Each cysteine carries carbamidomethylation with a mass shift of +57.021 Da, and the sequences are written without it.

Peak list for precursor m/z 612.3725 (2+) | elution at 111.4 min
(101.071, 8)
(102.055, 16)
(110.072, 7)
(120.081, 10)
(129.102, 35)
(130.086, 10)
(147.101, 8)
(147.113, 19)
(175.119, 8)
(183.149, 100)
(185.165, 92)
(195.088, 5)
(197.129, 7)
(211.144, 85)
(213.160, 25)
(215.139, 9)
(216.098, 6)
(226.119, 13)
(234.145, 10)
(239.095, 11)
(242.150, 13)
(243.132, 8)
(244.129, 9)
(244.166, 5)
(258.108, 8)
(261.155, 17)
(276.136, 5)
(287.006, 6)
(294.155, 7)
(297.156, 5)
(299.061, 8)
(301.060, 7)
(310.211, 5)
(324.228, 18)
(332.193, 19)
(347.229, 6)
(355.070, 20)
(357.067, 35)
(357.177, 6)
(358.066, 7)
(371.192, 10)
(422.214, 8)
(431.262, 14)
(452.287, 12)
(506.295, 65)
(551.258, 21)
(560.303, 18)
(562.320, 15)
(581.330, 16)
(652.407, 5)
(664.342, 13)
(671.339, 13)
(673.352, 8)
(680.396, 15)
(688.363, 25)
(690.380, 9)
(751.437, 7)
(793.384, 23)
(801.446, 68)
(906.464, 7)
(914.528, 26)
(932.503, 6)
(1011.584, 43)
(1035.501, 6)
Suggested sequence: VLPLLQEVANK
Confidence in the match: very high, 99%
Chemical formula: C56H98N14O16
Bond coverage: 9 of 10
Taxon: Chlamydomonas reinhardtii
Annotated peaks:
(101.071, 8) <immonium Q>
(102.055, 16) <immonium E>
(110.072, 7) <unknown>
(120.081, 10) <unknown>
(129.102, 35) <y1-H2O>
(130.086, 10) <y1-NH3>
(147.101, 8) <unknown>
(147.113, 19) <y1>
(175.119, 8) <unknown>
(183.149, 100) <internal LP-CO>
(185.165, 92) <a2>
(195.088, 5) <unknown>
(197.129, 7) <unknown>
(211.144, 85) <internal LP>
(213.160, 25) <b2>
(215.139, 9) <unknown>
(216.098, 6) <unknown>
(226.119, 13) <unknown>
(234.145, 10) <unknown>
(239.095, 11) <unknown>
(242.150, 13) <internal LQ>
(243.132, 8) <unknown>
(244.129, 9) <y2-NH3>
(244.166, 5) <unknown>
(258.108, 8) <internal QE>
(261.155, 17) <y2>
(276.136, 5) <unknown>
(287.006, 6) <unknown>
(294.155, 7) <unknown>
(297.156, 5) <unknown>
(299.061, 8) <unknown>
(301.060, 7) <unknown>
(310.211, 5) <b3>
(324.228, 18) <internal LPL>
(332.193, 19) <y3>
(347.229, 6) <unknown>
(355.070, 20) <unknown>
(357.067, 35) <unknown>
(357.177, 6) <internal QEV>
(358.066, 7) <unknown>
(371.192, 10) <internal LQE>
(422.214, 8) <unknown>
(431.262, 14) <y4>
(452.287, 12) <internal PLLQ>
(506.295, 65) <y9++>
(551.258, 21) <unknown>
(560.303, 18) <y5>
(562.320, 15) <unknown>
(581.330, 16) <internal PLLQE>
(652.407, 5) <unknown>
(664.342, 13) <unknown>
(671.339, 13) <y6-NH3>
(673.352, 8) <unknown>
(680.396, 15) <internal PLLQEV>
(688.363, 25) <y6>
(690.380, 9) <unknown>
(751.437, 7) <unknown>
(793.384, 23) <unknown>
(801.446, 68) <y7>
(906.464, 7) <unknown>
(914.528, 26) <y8>
(932.503, 6) <unknown>
(1011.584, 43) <y9>
(1035.501, 6) <unknown>

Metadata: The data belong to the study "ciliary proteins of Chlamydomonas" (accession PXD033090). The origin of the sample is Chlamydomonas reinhardtii. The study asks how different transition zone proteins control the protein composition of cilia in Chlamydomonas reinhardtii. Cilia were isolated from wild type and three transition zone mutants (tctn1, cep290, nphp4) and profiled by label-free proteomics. Sample conditions: strain: 21gr (CC-1690, mt+); genotype: wild type; material: cilia. The peptides result from digestion with trypsin. Instrument: Q Exactive HF (fragmentation by HCD).